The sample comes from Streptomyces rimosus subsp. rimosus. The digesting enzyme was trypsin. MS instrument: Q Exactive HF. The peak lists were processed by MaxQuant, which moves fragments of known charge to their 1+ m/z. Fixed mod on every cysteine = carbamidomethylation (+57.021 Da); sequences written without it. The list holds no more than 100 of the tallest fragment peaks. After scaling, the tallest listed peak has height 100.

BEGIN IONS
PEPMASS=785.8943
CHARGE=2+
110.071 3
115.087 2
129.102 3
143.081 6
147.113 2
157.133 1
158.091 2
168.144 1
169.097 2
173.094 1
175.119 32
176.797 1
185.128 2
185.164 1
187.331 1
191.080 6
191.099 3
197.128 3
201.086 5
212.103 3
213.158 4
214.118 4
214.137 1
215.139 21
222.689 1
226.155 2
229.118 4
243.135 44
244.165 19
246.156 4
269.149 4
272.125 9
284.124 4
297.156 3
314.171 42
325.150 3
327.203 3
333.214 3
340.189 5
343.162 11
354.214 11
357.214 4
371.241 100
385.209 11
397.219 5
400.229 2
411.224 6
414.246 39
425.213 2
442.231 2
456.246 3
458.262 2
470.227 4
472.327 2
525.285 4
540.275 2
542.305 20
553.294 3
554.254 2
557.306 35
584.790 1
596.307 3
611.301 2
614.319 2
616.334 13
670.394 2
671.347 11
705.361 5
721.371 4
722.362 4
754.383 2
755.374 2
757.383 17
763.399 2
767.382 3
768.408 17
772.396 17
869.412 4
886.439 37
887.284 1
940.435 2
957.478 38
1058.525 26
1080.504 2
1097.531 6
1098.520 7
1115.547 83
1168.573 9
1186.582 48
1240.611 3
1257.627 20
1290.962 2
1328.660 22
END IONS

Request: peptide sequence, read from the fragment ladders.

The precursor, m/z 785.8943 with charge state 2+, has neutral mass 1569.774 Da.

y ions in order from the C-terminus, measured from water plus a proton (19.018):
y1 175.119: +156.101 = R
y2 246.156: +71.037 = A
y4 414.246: +168.090 = a gap that may be A + P (this step gives no order)
y5 542.305: +128.059 = Q
y6 671.347: +129.042 = E
y7 772.396: +101.049 = T
y8 886.439: +114.043 = N
y9 957.478: +71.039 = A
y10 1058.525: +101.047 = T
y11 1115.547: +57.022 = G
y12 1186.582: +71.035 = A
y13 1257.627: +71.045 = A
y14 1328.660: +71.033 = A
Step from the last y ion to MH+: 242.12 = a gap that may be E + L/I, or K + N, or N + Q (this step gives no order)

b ions read from the N-terminal end; the starting point is a proton (1.007):
b2 243.135: +242.128 = a gap that may be E + L/I, or K + N (this step gives no order)
b3 314.171: +71.036 = A
b4 385.209: +71.038 = A
b5 456.246: +71.037 = A
b7 614.319: +158.073 = a gap that may be A + S, or G + T (this step gives no order)

That gives <gap 242.128>AAAGTANTEQ<gap 168.090>AR; these steps do not settle the rest.

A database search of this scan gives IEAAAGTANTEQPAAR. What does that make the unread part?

The gap of 242.128 is IE, calculated 242.127.
The gap of 168.090 is PA, calculated 168.090.
Calculated mass 1569.775 Da; observed 1569.774 Da.

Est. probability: 99%
Peak assignments: 115.09 int AA-CO; 143.08 int AA; 158.09 y(1)-NH3; 169.10 int PA; 173.09 int TA; 175.12 y(1); 201.09 int EA; 214.12 int AAA; 215.14 a(2); 243.14 b(2); 246.16 y(2); 272.13 int EAA; 297.16 int QPA; 314.17 b(3); 343.16 int EAAA; 357.21 a(4); 385.21 b(4); 397.22 y(4)-NH3; 414.25 y(4); 456.25 b(5); 525.29 y(5)-NH3; 542.31 y(5); 584.79 y(12)-H2O^2; 596.31 b(7)-H2O; 614.32 b(7); 671.35 y(6); 754.38 y(7)-H2O; 755.37 y(7)-NH3; 772.40 y(7); 869.41 y(8)-NH3; 886.44 y(8); 957.48 y(9); 1058.53 y(10); 1097.53 y(11)-H2O; 1098.52 y(11)-NH3; 1115.55 y(11); 1168.57 y(12)-H2O; 1186.58 y(12); 1257.63 y(13); 1328.66 y(14)